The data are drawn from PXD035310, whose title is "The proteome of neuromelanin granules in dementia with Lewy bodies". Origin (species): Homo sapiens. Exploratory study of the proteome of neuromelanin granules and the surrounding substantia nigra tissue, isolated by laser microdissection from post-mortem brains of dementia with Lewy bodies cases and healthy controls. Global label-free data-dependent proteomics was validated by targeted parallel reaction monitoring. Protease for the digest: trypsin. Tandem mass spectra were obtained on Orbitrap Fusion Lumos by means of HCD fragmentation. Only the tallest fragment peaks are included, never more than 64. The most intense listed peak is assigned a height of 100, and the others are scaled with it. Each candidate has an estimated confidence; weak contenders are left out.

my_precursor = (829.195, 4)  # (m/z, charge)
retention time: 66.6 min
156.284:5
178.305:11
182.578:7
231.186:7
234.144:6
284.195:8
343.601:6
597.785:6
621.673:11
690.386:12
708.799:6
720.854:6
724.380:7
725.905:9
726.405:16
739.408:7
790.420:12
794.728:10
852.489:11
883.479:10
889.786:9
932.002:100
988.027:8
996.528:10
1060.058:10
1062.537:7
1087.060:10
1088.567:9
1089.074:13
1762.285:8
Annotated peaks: y13++ (690.386); y14++ (725.905); y15++ (790.420); y17++ (883.479); y18++ (932.002); y18+++ (621.673); y21++ (1060.058); y22++ (1088.567); b2+ (284.195); b7+ (739.408); b8+ (852.489); y22++ M+1 (1089.074)
Leading candidate: (cam)-ILAAQGQLSAQGGAQPSVEAPAAPRPTATQLTR, probability 35%